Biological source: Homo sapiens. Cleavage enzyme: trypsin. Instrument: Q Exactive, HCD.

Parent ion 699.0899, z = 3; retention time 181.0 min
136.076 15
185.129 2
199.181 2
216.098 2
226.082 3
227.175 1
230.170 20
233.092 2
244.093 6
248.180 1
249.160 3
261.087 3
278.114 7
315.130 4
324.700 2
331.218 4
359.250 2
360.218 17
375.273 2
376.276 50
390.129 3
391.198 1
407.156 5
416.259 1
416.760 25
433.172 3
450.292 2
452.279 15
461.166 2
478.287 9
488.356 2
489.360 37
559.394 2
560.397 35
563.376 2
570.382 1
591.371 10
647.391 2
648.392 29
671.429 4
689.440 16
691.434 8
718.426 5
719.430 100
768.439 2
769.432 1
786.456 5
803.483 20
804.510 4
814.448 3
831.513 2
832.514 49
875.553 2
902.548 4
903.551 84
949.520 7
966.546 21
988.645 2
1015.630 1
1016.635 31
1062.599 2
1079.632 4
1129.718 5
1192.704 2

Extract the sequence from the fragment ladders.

A precursor at m/z 699.0899 with charge 3+ means a neutral mass of 2094.248 Da.

y ladder, read from the C-terminal end, beginning with water plus a proton (19.018):
y1 376.276: +357.258 = K(+229.16)
y2 489.360: +113.084 = L/I
y3 560.397: +71.037 = A
y4 689.440: +129.043 = E
y5 803.483: +114.043 = N
y6 966.546: +163.063 = Y
y7 1079.632: +113.086 = L/I
y8 1192.704: +113.072 = L/I
Whole peptide (MH+) minus the last y ion: 902.55 = a gap of unknown composition

For the b series, read from the N-terminus and start from a proton (1.007):
b1 331.218: +330.211 = T with the terminal +229.16
b2 478.287: +147.069 = F
b3 591.371: +113.084 = L/I
b4 648.392: +57.021 = G
b5 719.430: +71.038 = A
b6 832.514: +113.084 = L/I
b7 903.551: +71.037 = A
b8 1016.635: +113.084 = L/I
b9 1129.718: +113.083 = L/I

The peptide that matches is (tmt)-TFLGALALIYNEALK(tmt), with a calculated mass of 2094.249 Da. Note that the steps do not separate L from I.

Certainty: 99%
Marked peaks:
ion	m/z
b5+	719.43
b7+	903.55
y1+	376.28
b6+	832.51
y2+	489.36
y3+	560.40
b8+	1016.64
b4+	648.39
y6+	966.55
y5+	803.48
intact tag	230.17
y4+	689.44
immonium Y	136.08
b3+	591.37
b2+	478.29
a5+	691.43
y6-NH3+	949.52
int YN	278.11
int NE	244.09
b9+	1129.72
int YNE	407.16
y5-NH3+	786.46
y4-H2O+	671.43
int NEA	315.13
b1+	331.22
y7+	1079.63
int NE-H2O	226.08
a7+	875.55
a8+	988.65
int AL	185.13
int LI-CO	199.18
y7-NH3+	1062.60
a2+	450.29
a3+	563.38
y1-NH3+	359.25
y8+	1192.70
int NE-CO	216.10
int LI	227.18
int IYN	391.20